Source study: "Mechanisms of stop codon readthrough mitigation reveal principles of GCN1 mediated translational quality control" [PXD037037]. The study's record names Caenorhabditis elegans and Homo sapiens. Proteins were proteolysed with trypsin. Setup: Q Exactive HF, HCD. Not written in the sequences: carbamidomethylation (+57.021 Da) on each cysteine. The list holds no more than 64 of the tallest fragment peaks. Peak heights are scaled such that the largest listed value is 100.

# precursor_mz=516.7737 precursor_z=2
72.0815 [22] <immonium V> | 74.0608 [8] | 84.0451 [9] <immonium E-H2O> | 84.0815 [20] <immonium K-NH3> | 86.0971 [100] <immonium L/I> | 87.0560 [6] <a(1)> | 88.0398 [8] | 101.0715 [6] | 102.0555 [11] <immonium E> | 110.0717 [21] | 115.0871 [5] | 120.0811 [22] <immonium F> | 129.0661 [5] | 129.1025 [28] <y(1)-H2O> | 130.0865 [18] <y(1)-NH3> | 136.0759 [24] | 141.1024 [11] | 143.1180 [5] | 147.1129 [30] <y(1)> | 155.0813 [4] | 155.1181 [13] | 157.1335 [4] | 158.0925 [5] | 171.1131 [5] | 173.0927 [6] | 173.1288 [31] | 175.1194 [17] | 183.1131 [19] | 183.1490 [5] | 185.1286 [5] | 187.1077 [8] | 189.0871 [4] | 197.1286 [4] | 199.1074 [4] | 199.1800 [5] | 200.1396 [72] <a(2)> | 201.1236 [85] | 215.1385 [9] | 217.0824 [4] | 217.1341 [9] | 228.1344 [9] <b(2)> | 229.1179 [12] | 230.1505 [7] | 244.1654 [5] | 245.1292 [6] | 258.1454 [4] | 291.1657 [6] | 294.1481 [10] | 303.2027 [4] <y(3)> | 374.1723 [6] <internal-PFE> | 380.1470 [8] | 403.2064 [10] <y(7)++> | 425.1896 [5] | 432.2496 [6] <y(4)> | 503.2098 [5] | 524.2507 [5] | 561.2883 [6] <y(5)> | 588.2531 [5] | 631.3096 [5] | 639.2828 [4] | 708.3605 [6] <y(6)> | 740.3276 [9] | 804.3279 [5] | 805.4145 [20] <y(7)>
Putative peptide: NIPFEEGVK [99%]
Calculated monoisotopic mass: 1031.5288 Da; Mass error: +4.0 ppm; Explained intensity: 48%; Cleavages seen: 6 of 8; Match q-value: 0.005; Specificity: one end was not made by the enzyme